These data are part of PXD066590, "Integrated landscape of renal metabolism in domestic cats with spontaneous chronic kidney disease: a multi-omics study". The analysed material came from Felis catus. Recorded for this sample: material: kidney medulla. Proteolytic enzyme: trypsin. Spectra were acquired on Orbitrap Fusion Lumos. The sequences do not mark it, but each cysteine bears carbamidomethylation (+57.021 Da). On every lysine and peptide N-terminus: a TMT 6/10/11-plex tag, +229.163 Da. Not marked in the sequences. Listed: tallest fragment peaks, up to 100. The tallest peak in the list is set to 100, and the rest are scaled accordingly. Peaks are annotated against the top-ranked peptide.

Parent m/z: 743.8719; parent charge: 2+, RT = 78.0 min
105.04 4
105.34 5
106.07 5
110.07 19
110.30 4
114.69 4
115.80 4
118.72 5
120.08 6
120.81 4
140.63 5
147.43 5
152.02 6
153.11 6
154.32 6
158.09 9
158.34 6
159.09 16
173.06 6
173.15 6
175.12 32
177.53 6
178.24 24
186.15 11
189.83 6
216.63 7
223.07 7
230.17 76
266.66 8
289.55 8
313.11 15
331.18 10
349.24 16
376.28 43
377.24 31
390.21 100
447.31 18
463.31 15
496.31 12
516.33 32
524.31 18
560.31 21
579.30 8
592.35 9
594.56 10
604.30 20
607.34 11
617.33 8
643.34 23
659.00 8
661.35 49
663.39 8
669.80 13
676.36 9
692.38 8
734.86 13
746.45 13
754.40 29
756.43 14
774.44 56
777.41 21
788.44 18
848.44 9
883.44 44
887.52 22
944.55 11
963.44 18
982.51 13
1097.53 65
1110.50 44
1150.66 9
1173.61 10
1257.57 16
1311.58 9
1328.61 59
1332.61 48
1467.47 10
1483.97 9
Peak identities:
175.12: y1
390.21: y3
604.30: y5
963.44: y8
1110.50: y9
377.24: b1
524.31: b2
754.40: b4
883.44: b5
982.51: b6
1097.53: b7
158.09: y1-NH3
607.34: b3-H2O
349.24: a1
496.31: a2
734.86: prec-H2O++
120.08: F immonium
230.17: intact tag
Sequence: FFTEEVDSQR
Chance of being right: 99%
Modified residues: only the fixed ones | Mass error: -0.7 ppm | Explained intensity: 40% | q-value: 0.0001 | Protein: Acyl-CoA dehydrogenase family member 9 (ACAD9, A0ABI7WV24) | Residues: 77-86 | Protein's organism: Felis catus | Precursor neutral mass: 1485.729 Da